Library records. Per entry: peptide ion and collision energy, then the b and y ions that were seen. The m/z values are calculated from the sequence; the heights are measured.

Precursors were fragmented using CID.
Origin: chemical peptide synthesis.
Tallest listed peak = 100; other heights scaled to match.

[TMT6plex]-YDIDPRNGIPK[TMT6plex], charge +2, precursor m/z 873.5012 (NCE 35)
1273.674|3 "b9"
1238.742|1 "y9"
1010.631|100 "y7"
757.477|1 "y5"
736.371|100 "b4"
643.434|1 "y4"
621.345|1 "b3"
619.875|1 "y9++"
508.260|5 "b2"
505.819|34 "y7++"
473.328|6 "y2"

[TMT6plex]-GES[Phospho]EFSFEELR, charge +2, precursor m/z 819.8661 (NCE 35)
1464.613|8 "b10"
1352.541|4 "y10"
1351.529|6 "b9"
1223.498|5 "y9"
1222.487|5 "b8"
1093.444|3 "b7"
1056.500|19 "y8"
927.457|11 "y7"
859.344|9 "b5"
780.389|100 "y6"
712.275|6 "b4"
693.357|7 "y5"
676.774|27 "y10++"
612.253|1 "y9++"
583.233|1 "b3"
546.288|11 "y4"
528.753|1 "y8++"
464.232|2 "y7++"
417.246|9 "y3"
416.234|11 "b2"
288.203|12 "y2"

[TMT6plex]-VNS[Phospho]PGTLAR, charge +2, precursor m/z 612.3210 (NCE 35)
1049.523|52 "b8"
978.486|9 "b7"
895.403|25 "y8"
865.402|7 "b6"
781.360|16 "y7"
764.354|52 "b5"
707.333|1 "b4"
614.362|37 "y6"
610.280|1 "b3"
517.309|48 "y5"
460.288|69 "y4"
448.205|4 "y8++"
443.282|66 "b2"
359.240|78 "y3"
329.239|100 "b1"
307.685|2 "y6++"
259.158|1 "y5++"
246.156|34 "y2"
230.648|64 "y4++"
175.119|31 "y1"

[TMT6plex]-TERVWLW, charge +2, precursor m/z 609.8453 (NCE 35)
1014.593|23 "b6"
901.509|19 "b5"
888.473|9 "y6"
759.430|25 "y5"
715.430|12 "b4"
616.362|8 "b3"
603.329|1 "y4"
507.800|100 "b6++"
504.261|4 "y3"
460.260|40 "b2"
451.258|73 "b5++"
444.740|8 "y6++"
358.219|11 "b4++"
331.218|5 "b1"
318.181|15 "y2"
205.097|11 "y1"

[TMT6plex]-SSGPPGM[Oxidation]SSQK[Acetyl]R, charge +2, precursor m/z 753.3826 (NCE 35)
1331.646|21 "b11"
1189.563|29 "y11"
1161.541|13 "b10"
1102.531|33 "y10"
1045.510|46 "y9"
1033.482|11 "b9"
948.457|15 "y8"
946.450|13 "b8"
859.418|22 "b7"
851.404|7 "y7"
794.383|5 "y6"
712.383|100 "b6"
666.327|8 "b11++"
655.361|29 "b5"
647.347|28 "y5"
595.285|4 "y11++"
560.315|20 "y4"
558.308|15 "b4"
551.769|1 "y10++"
523.258|17 "y9++"
474.732|2 "y8++"
473.283|13 "y3"
461.256|83 "b3"
404.234|46 "b2"
345.224|6 "y2"
317.202|40 "b1"

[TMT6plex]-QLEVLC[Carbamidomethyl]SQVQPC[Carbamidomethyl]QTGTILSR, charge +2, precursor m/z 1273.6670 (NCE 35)
1946.979|6 "y17"
1847.910|11 "y16"
1799.898|1 "b13"
1734.826|15 "y15"
1671.840|1 "b12"
1574.796|14 "y14"
1487.763|6 "y13"
1414.756|50 "b10"
1359.705|16 "y12"
1286.698|22 "b9"
1260.636|4 "y11"
1187.629|23 "b8"
1132.578|100 "y10"
1059.571|9 "b7"
1035.525|4 "y9"
973.993|10 "y17++"
972.539|16 "b6"
924.459|1 "y16++"
875.495|4 "y8"
812.508|29 "b5"
747.436|6 "y7"
699.424|32 "b4"
646.388|6 "y6"
600.355|40 "b3"
589.367|1 "y5"
488.319|2 "y4"
471.313|10 "b2"
375.235|1 "y3"
358.229|3 "b1"

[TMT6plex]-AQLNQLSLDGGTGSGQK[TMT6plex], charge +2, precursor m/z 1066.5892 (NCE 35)
1756.903|2 "b16"
1590.828|6 "y14"
1571.823|2 "b14"
1476.786|2 "y13"
1427.769|2 "b12"
1348.727|10 "y12"
1326.721|1 "b11"
1269.700|4 "b10"
1235.643|19 "y11"
1212.679|80 "b9"
1148.611|8 "y10"
1097.652|10 "b8"
1035.527|59 "y9"
984.568|12 "b7"
920.500|100 "y8"
897.536|17 "b6"
863.478|5 "y7"
806.457|3 "y6"
784.451|12 "b5"
705.409|5 "y5"
674.867|2 "y12++"
656.393|7 "b4"
648.388|5 "y4"
561.356|3 "y3"
542.350|7 "b3"
504.334|2 "y2"
429.266|7 "b2"
376.276|8 "y1"

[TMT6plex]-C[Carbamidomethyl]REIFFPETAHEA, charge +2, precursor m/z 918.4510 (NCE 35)
1480.746|35 "b10"
1446.701|2 "y12"
1409.708|7 "b9"
1308.661|19 "b8"
1290.600|2 "y11"
1179.618|2 "b7"
1161.557|4 "y10"
1082.565|61 "b6"
1048.473|8 "y9"
935.497|16 "b5"
901.405|17 "y8"
873.927|100 "b12++"
809.406|61 "b11++"
788.429|9 "b4"
754.337|41 "y7"
740.876|28 "b10++"
723.854|2 "y12++"
705.358|9 "b9++"
675.345|6 "b3"
657.284|1 "y6"
654.834|7 "b8++"
590.313|2 "b7++"
546.302|3 "b2"
541.786|2 "b6++"
528.241|7 "y5"
427.194|2 "y4"
390.201|1 "b1"
356.156|10 "y3"

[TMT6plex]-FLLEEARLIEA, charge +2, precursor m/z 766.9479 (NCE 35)
1314.798|3 "b9"
1201.714|1 "b8"
1156.657|24 "y10"
1088.630|2 "b7"
1043.573|21 "y9"
932.529|6 "b6"
930.489|15 "y8"
861.492|52 "b5"
801.446|19 "y7"
732.449|30 "b4"
722.424|100 "b10++"
672.404|62 "y6"
657.903|28 "b9++"
603.407|18 "b3"
601.367|17 "y5"
578.832|4 "y10++"
544.819|28 "b7++"
490.323|23 "b2"
377.239|21 "b1"

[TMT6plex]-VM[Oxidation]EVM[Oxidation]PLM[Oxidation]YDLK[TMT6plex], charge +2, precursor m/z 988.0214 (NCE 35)
1646.804|3 "y11"
1599.767|6 "b11"
1499.769|2 "y10"
1486.683|37 "b10"
1371.656|8 "b9"
1370.726|7 "y9"
1271.658|11 "y8"
1208.593|12 "b8"
1124.622|39 "y7"
1061.557|12 "b7"
1027.570|1 "y6"
948.473|26 "b6"
914.485|17 "y5"
851.420|28 "b5"
823.906|4 "y11++"
767.450|15 "y4"
704.385|25 "b4"
685.867|1 "y9++"
636.332|2 "y8++"
605.317|19 "b3"
604.387|10 "y3"
562.815|1 "y7++"
514.288|2 "y6++"
489.360|100 "y2"
476.274|4 "b2"
376.276|24 "y1"
329.239|5 "b1"

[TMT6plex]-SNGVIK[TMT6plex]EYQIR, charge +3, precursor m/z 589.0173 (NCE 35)
1178.709|3 "y7"
1065.625|3 "y6"
795.966|71 "b10++"
739.424|100 "b9++"
724.925|16 "y10++"
708.367|11 "y5"
700.419|9 "b5"
675.395|37 "b8++"
667.903|12 "y9++"
639.393|3 "y8++"
593.863|78 "b7++"
579.325|72 "y4"
533.316|9 "y6++"
529.342|68 "b6++"
488.267|26 "b3"
431.245|7 "b2"
416.262|4 "y3"
317.202|6 "b1"
288.203|3 "y2"
175.119|10 "y1"

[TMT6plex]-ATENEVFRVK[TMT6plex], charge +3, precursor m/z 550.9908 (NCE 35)
1020.520|5 "b7"
873.452|27 "b6"
778.514|3 "y4"
774.383|84 "b5"
675.883|24 "y9++"
645.341|22 "b4"
638.348|8 "b9++"
625.359|5 "y8++"
588.814|30 "b8++"
560.837|51 "y7++"
531.298|41 "b3"
503.816|8 "y6++"
475.344|54 "y2"
439.295|100 "y5++"
402.255|8 "b2"
389.760|5 "y4++"
376.276|54 "y1"
316.226|3 "y3++"
301.207|11 "b1"

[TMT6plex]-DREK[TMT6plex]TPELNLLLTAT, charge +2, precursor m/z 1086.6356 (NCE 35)
1881.121|1 "b12"
1828.074|2 "y14"
1768.037|2 "b11"
1654.953|3 "b10"
1542.930|2 "y12"
1541.869|2 "b9"
1427.826|2 "b8"
1314.742|5 "b7"
1088.646|1 "b5"
1027.107|26 "b14++"
991.588|33 "b13++"
987.572|4 "y9"
941.064|87 "b12++"
914.541|14 "y14++"
884.522|100 "b11++"
858.529|1 "y8"
836.490|1 "y13++"
827.980|59 "b10++"
771.969|38 "y12++"
714.417|4 "b8++"
657.875|16 "b7++"
630.341|4 "b3"
501.298|1 "b2"
345.197|4 "b1"